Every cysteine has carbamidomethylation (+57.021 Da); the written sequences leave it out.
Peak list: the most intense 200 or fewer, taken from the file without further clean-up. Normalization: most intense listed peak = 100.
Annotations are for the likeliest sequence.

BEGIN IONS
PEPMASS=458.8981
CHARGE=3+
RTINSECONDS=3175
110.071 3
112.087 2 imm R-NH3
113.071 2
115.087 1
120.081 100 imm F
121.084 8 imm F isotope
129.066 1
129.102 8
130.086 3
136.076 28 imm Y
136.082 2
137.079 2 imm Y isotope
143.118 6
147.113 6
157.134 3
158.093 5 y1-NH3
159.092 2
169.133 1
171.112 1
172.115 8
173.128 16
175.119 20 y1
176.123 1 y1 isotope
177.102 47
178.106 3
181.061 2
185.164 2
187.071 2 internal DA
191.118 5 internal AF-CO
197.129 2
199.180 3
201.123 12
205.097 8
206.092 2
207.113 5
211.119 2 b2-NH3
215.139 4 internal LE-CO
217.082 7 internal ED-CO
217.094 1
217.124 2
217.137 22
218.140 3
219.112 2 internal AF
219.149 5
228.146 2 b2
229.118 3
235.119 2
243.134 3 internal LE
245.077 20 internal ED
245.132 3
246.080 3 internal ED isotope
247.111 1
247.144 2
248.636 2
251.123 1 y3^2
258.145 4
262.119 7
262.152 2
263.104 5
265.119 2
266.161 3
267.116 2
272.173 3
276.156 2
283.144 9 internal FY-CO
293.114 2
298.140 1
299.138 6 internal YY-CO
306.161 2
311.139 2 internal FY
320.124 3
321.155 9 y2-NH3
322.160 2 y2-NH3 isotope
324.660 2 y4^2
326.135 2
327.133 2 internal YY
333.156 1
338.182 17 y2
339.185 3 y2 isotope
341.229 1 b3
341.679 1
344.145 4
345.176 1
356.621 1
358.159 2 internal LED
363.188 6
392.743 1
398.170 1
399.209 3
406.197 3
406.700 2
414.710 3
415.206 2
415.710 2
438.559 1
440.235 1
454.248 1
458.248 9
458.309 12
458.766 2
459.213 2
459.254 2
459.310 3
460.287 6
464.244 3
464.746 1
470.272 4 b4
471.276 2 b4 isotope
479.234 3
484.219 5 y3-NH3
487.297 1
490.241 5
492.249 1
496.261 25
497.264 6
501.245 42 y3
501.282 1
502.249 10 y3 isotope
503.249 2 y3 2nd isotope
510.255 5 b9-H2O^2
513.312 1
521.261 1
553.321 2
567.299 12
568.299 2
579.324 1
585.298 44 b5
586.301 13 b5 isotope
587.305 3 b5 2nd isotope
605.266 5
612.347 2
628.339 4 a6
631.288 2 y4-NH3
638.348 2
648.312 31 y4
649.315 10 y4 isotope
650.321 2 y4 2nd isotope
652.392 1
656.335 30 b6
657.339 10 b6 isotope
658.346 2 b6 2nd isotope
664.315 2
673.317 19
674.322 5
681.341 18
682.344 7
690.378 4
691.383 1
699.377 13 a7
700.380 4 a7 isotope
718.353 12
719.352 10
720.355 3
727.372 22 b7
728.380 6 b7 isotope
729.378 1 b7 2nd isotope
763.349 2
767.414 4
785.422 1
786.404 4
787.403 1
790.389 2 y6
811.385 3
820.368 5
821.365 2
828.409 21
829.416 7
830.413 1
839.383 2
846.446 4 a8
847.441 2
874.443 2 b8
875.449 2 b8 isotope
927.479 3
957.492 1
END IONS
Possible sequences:
1. ARLEDAAFYYR, probability 99%
Mods: none | Molecular formula: C63H91N17O18 | Monoisotopic mass: 1373.6728 Da | Mass error: -0.2 ppm | Matched intensity: 51% | Source protein: Glycine--tRNA ligase beta subunit (glyS, A0A857DGK3) | Residues: 322-332 | Protein's organism: Dehalobacter restrictus | Stretches of unproven order: A1-R2

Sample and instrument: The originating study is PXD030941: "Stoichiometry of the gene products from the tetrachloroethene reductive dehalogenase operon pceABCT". The sample was taken from Dehalobacter restrictus. Digestion enzyme: trypsin. Tandem mass spectra were obtained on Orbitrap Exploris 480 by means of HCD fragmentation.